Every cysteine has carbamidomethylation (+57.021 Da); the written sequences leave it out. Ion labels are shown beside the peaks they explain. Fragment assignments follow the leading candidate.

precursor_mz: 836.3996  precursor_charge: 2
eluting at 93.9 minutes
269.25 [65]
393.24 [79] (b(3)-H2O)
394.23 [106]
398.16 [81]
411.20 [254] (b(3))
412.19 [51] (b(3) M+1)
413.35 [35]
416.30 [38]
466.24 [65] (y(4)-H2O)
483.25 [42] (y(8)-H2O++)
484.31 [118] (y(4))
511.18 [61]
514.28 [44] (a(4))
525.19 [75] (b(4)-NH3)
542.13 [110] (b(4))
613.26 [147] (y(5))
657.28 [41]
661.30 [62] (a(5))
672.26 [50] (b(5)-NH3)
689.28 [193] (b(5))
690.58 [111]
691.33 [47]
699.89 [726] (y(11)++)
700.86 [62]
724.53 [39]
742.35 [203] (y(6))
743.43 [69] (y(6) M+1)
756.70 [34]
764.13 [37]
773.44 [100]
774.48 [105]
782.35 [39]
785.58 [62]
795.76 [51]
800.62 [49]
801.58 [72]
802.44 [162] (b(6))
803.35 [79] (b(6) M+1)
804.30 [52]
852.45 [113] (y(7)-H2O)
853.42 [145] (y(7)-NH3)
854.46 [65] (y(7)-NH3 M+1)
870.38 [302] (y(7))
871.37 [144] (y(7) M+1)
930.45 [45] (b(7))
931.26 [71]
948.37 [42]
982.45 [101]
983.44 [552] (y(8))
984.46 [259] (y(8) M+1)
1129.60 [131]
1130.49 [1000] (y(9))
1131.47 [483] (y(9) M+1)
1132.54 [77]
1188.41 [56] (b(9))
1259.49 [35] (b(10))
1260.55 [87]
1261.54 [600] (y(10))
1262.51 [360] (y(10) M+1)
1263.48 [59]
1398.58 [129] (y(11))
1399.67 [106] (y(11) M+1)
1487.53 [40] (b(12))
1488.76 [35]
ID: CLHMFLQEEAIDR(+10), 0.99
Modifications: a heavy SILAC label on R13
Chemical formula: C65[13C]6H112N16[15N]4O22S2
Calculated monoisotopic mass: 1670.7784 Da
Mass error: +3.7 ppm
Share of listed intensity explained: 79%
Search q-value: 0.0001
Source protein: Sorting nexin-12 (SNX12, Q9UMY4)
Protein positions: 141-153
Organism: Homo sapiens
Measured neutral mass: 1670.785 Da
Residues the ladder does not order: C1-L2, I11-D12

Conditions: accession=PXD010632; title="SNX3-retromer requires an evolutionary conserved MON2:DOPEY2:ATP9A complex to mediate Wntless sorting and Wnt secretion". The sample was prepared from Homo sapiens. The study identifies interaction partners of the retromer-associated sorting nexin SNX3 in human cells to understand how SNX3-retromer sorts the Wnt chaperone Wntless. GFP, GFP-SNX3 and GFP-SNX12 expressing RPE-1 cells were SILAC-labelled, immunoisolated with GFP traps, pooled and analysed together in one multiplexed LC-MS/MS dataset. For digestion, trypsin was used. Fragmentation: CID; instrument: LTQ Orbitrap Velos. Fragments were measured at unit resolution, so match them within 0.5 m/z.